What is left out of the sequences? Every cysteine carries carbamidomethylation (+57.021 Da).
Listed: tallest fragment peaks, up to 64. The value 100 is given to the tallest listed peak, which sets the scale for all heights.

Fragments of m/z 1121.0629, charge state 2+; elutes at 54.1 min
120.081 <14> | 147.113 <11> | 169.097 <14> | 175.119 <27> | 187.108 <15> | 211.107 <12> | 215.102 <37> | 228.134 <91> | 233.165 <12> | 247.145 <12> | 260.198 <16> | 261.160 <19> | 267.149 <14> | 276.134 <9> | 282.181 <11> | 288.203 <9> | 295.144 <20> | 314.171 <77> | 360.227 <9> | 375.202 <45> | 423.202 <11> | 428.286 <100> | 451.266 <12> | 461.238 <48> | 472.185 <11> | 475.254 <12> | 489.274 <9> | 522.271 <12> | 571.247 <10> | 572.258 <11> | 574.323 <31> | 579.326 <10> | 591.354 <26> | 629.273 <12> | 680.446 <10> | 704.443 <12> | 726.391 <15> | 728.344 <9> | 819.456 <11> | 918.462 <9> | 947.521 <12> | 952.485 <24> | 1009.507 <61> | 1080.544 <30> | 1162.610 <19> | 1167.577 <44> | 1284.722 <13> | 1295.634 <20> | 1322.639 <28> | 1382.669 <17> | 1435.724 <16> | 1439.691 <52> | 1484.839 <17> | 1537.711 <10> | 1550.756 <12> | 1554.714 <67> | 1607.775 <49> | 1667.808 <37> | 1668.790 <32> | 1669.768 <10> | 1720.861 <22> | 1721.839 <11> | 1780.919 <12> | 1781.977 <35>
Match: DVVFLIDGSQSAGPEFQYIR (99%)
Modifications: none
Theoretical neutral mass: 2240.1113 Da
Mass error: -0.0 ppm
Intensity explained: 48%
Backbone bonds with an ion: 17 of 19
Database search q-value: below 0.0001
Protein: Collagen alpha-3(VI) chain (COL6A3, E1BB91)
Position in protein: 1232-1251
Species: Bos taurus
Neutral mass: 2240.111 Da
Fragment assignments:
- imm F, 120.081
- y1+, 175.119
- a2+, 187.108
- b2+, 215.102
- internal-FL-CO, 233.165
- internal-VF, 247.145
- internal-FL, 261.160
- internal-FQ, 276.134
- y2+, 288.203
- b3+, 314.171
- internal-VFL, 360.227
- y3+, 451.266
- b4+, 461.238
- internal-FLID, 489.274
- b5+, 574.323
- y4+, 579.326
- y5+, 726.391
- y7+, 952.485
- y8+, 1009.507
- y9+, 1080.544
- y10+, 1167.577
- y11+, 1295.634
- y12+, 1382.669
- y13+, 1439.691
- y14+, 1554.714
- y15+, 1667.808

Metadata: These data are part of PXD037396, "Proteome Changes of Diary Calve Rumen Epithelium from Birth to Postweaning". The sample is from Bos taurus. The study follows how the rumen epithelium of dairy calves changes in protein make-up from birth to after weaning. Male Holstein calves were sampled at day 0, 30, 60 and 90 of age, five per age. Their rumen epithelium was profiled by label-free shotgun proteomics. The peptides come from proteins digested with trypsin. The mass spectrometer used was Q Exactive HF, with HCD as the fragmentation method.